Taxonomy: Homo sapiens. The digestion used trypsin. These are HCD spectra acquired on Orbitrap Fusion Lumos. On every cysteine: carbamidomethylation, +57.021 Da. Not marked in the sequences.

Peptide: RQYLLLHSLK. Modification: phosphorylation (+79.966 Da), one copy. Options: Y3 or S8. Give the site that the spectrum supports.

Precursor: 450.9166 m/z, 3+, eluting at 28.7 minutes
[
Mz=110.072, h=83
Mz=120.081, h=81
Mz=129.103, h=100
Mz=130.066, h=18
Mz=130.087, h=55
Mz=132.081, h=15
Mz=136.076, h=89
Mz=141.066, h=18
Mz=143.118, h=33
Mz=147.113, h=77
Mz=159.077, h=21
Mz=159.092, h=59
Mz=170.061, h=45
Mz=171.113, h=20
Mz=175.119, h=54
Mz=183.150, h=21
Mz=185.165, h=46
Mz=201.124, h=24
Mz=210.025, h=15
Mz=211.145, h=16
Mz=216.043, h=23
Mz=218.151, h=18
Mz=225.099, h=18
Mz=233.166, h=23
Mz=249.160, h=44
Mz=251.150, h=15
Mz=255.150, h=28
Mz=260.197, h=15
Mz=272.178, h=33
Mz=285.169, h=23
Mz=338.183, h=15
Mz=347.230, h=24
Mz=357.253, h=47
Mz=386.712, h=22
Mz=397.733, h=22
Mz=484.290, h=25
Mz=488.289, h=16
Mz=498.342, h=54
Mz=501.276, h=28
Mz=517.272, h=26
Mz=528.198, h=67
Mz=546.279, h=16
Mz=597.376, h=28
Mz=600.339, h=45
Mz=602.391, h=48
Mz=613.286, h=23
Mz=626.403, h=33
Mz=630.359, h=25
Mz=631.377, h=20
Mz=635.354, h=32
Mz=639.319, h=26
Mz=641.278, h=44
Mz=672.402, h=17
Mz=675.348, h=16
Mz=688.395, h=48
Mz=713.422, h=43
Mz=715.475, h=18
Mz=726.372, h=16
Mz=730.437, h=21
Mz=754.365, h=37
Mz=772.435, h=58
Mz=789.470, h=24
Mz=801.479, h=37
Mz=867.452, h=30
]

The signal assigned to b3 at 528.198, b4 at 641.278 and b5 at 754.365 is compatible with Y3 and not with S8. With the modification at Y3, the peptide reads RQY[Phospho]LLLHSLK.

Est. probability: 99%
Peaks accounted for:
147.113: y1
260.197: y2
347.230: y3
484.290: y4
597.376: y5
285.169: b2
528.198: b3
641.278: b4
754.365: b5
867.452: b6
546.279: b8^2
129.103: y1-H2O
130.087: y1-NH3
613.286: a4
726.372: a5
338.183: int. LHS
110.072: H immonium
136.076: Y immonium
216.043: Y(ph) immonium